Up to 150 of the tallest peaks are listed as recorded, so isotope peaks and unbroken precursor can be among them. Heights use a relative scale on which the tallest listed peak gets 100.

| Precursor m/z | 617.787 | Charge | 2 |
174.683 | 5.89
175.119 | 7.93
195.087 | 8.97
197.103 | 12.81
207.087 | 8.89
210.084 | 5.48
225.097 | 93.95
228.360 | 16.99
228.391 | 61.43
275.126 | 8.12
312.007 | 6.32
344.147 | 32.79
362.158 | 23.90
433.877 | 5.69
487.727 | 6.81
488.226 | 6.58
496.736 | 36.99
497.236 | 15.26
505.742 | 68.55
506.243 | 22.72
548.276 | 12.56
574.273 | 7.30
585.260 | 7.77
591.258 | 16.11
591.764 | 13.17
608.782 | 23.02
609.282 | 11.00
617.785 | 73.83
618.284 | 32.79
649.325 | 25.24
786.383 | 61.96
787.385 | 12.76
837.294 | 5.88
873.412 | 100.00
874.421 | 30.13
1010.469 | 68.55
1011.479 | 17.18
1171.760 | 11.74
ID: SHHSHTTSQGR
Match confidence: firm, 99%
Modified residues: none
Elemental formula: C48H75N21O18
Monoisotopic mass: 1233.5599 Da
Intensity explained: 82%
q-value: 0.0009
Organism: Homo sapiens
Peptide ends: one end was not made by the enzyme
Residues the ladder does not order: T7-G10
Assignments: 175.119 (y1), 197.103 (a2), 207.087 (b2-18), 225.097 (b2), 275.126 (internal-HH), 344.147 (b6^2+), 362.158 (b3), 496.736 (y9-18^2+), 497.236 (y9-18^2+ isotope), 505.742 (y9^2+), 506.243 (y9^2+ isotope), 548.276 (y5), 574.273 (y10^2+), 608.782 (precursor-18^2+), 609.282 (precursor-18^2+ isotope), 617.785 (precursor^2+), 618.284 (precursor^2+ isotope), 649.325 (y6), 786.383 (y7), 787.385 (y7 isotope), 873.412 (y8), 874.421 (y8 isotope), 1010.469 (y9), 1011.479 (y9 isotope)

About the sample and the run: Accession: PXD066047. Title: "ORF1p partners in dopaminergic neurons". Organisms in this study: Homo sapiens and Mus musculus. Lysates of differentiated neurons immunoprecipitated with antibody-coupled magnetic beads (ORF1p or IgG), on-bead trypsin/LysC digestion, C18 StageTip cleanup; nanoLC C18 50 cm, Orbitrap Exploris 480, DDA (LUHMES) or DIA (MN9D). The sample: material: differentiated dopaminergic neurons. Proteolysis: trypsin. Instrument = Orbitrap Exploris 480; fragmentation = HCD.